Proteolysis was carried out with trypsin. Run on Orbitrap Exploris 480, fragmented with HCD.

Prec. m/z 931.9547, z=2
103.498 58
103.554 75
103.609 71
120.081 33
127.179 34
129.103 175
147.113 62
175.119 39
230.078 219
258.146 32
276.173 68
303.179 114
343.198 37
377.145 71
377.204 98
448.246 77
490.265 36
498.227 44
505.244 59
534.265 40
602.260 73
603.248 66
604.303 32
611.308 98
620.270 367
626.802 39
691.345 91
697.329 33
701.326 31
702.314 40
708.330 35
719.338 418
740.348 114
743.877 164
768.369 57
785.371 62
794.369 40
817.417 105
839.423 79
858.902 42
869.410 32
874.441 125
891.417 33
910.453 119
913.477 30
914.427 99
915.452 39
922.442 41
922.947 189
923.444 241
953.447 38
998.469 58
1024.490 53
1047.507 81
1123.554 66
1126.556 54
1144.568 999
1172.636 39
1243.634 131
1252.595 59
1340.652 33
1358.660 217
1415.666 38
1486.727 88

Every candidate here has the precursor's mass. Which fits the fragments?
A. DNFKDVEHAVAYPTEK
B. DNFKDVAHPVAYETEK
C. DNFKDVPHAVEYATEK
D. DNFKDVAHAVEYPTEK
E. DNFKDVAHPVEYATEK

It is C, DNFKDVPHAVEYATEK. Matched ions (b and y): 16 for A, 20 for B, 28 for C, 17 for D and 26 for E.

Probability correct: 99%
Marked peaks:
| m/z | ion |
|---|---|
| 147.113 | y1 |
| 377.204 | y3 |
| 448.246 | y4 |
| 611.308 | y5 |
| 740.348 | y6 |
| 839.423 | y7 |
| 910.453 | y8 |
| 1047.507 | y9 |
| 1144.568 | y10 |
| 1243.634 | y11 |
| 1358.660 | y12 |
| 743.877 | y13++ |
| 817.417 | y14++ |
| 874.441 | y15++ |
| 230.078 | b2 |
| 377.145 | b3 |
| 505.244 | b4 |
| 620.270 | b5 |
| 719.338 | b6 |
| 953.447 | b8 |
| 1024.490 | b9 |
| 1123.554 | b10 |
| 1252.595 | b11 |
| 626.802 | b11++ |
| 1415.666 | b12 |
| 708.330 | b12++ |
| 794.369 | b14++ |
| 858.902 | b15++ |
| 129.103 | y1-H2O |
| 258.146 | y2-H2O |
| 1126.556 | y10-H2O |
| 1340.652 | y12-H2O |
| 602.260 | b5-H2O |
| 603.248 | b5-NH3 |
| 701.326 | b6-H2O |
| 702.314 | b6-NH3 |
| 785.371 | b14-H2O++ |
| 691.345 | a6 |
| 922.947 | p-H2O++ |
| 923.444 | p-NH3++ |
| 276.173 | internal FK |
| 343.198 | internal KDV |
| 490.265 | internal FKDV |
| 534.265 | internal PHAVE |
| 697.329 | internal PHAVEY |
| 120.081 | F immonium |